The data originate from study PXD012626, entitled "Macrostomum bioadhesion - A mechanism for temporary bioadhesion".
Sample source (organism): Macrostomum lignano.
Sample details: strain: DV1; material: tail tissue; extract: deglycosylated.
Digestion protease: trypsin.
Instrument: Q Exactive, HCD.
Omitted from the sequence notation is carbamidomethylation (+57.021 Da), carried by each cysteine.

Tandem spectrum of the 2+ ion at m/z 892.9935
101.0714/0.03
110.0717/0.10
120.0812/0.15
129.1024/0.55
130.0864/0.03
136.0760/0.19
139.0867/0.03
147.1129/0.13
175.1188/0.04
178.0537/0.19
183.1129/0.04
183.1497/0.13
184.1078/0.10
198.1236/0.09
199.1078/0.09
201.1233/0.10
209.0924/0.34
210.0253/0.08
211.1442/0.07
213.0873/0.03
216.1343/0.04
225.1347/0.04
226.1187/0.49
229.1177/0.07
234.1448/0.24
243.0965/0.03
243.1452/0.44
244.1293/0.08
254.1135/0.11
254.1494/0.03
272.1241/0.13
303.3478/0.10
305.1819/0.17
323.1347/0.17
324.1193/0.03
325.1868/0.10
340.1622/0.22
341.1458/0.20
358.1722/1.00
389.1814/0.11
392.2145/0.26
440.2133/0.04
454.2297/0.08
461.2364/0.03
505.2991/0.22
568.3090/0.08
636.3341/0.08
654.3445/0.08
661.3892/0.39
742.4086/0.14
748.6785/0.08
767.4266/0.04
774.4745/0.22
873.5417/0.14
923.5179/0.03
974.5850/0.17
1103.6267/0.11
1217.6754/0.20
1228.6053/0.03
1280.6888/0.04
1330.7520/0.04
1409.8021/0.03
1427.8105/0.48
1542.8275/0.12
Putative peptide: NKDPLNETVIGVLSASK
Probability: 0.99
Modifications: none | Precursor mass error: +2.5 ppm | Intensity explained: 72% | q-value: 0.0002 | Precursor neutral mass: 1783.972 Da | Order not shown by the fragments: N1-K2, G11-V12
Marked peaks: 129.1024 = y1-H2O, 130.0864 = y1-NH3, 147.1129 = y1, 183.1129 = internal-TV-H2O, 183.1497 = internal-PL-CO, 201.1233 = internal-TV, 211.1442 = internal-PL, 213.0873 = internal-DP, 216.1343 = y2-H2O, 225.1347 = b2-H2O, 226.1187 = b2-NH3, 234.1448 = y2, 243.1452 = b2, 244.1293 = internal-KD, 305.1819 = y3, 325.1868 = internal-PLN, 340.1622 = b3-H2O, 341.1458 = b3-NH3, 358.1722 = b3, 392.2145 = y4, 440.2133 = internal-DPLN, 454.2297 = internal-PLNE, 505.2991 = y5, 568.3090 = b5, 654.3445 = internal-PLNETV, 661.3892 = y7, 774.4745 = y8, 873.5417 = y9, 974.5850 = y10, 1103.6267 = y11, 1217.6754 = y12, 1280.6888 = b12, 1330.7520 = y13, 1409.8021 = y14-H2O, 1427.8105 = y14, 1542.8275 = y15